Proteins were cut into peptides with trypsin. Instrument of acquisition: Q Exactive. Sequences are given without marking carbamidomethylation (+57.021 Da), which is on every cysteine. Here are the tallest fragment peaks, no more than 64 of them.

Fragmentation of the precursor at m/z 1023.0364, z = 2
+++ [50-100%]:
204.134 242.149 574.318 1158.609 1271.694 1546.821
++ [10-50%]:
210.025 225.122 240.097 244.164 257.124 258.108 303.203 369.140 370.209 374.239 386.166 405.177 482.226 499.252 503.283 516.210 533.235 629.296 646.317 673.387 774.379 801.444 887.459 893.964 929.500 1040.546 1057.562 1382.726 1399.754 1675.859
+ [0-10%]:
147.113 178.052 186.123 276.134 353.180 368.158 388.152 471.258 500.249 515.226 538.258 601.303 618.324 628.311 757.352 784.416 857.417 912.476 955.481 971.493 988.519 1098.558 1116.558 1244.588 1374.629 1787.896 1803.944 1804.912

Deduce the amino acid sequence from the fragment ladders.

The neutral mass calculated from the precursor m/z 1023.0364 and charge 2+ is 2044.058 Da.

The y ions, taken from the C-terminus, build up from water plus a proton (19.018):
y1 147.113: +128.095 = K
y2 204.134: +57.021 = G
y3 303.203: +99.069 = V
y4 374.239: +71.036 = A
y5 503.283: +129.044 = E
y6 574.318: +71.035 = A
y7 673.387: +99.069 = V
y8 801.444: +128.057 = Q
y9 929.500: +128.056 = Q
y10 1057.562: +128.062 = Q
y11 1158.609: +101.047 = T
y12 1271.694: +113.085 = L/I
y13 1399.754: +128.060 = Q
y14 1546.821: +147.067 = F
y15 1675.859: +129.038 = E
Last y ion to MH+: 369.21 = a gap that this step does not resolve

The b series is read from the N-terminus and starts from a proton (1.007):
b2 242.149: +241.142 = possibly L/I + Q
b3 370.209: +128.060 = Q
b4 499.252: +129.043 = E
b5 646.317: +147.065 = F
b6 774.379: +128.062 = Q
b7 887.459: +113.080 = L/I
b8 988.519: +101.060 = T
b9 1116.558: +128.039 = Q

The steps fix [gap 241.142]QEFQLTQQQVAEAVGK, where a mass stands for residues that they leave open. L stands for leucine or isoleucine, which have the same mass.

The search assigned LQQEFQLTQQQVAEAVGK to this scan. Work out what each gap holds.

241.142 = LQ (calculated 241.143)
The peptide's calculated mass is 2044.059 Da.

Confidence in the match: high
Peak identities:
147.11	y1
186.12	y2-H2O
204.13	y2
225.12	b2-NH3
240.10	internal QE-H2O
242.15	b2
257.12	internal QQ
258.11	internal QE
276.13	internal FQ
303.20	y3
353.18	b3-NH3
368.16	internal QQE-H2O
370.21	b3
374.24	y4
386.17	internal QQE
405.18	internal QEF
471.26	a4
482.23	b4-NH3
499.25	b4
503.28	y5
533.24	internal QQEF
574.32	y6
618.32	a5
628.31	b5-H2O
629.30	b5-NH3
646.32	b5
673.39	y7
757.35	b6-NH3
774.38	b6
784.42	y8-NH3
801.44	y8
887.46	b7
912.48	y9-NH3
929.50	y9
971.49	b8-NH3
988.52	b8
1040.55	y10-NH3
1057.56	y10
1098.56	b9-H2O
1116.56	b9
1158.61	y11
1271.69	y12
1382.73	y13-NH3
1399.75	y13
1546.82	y14
1675.86	y15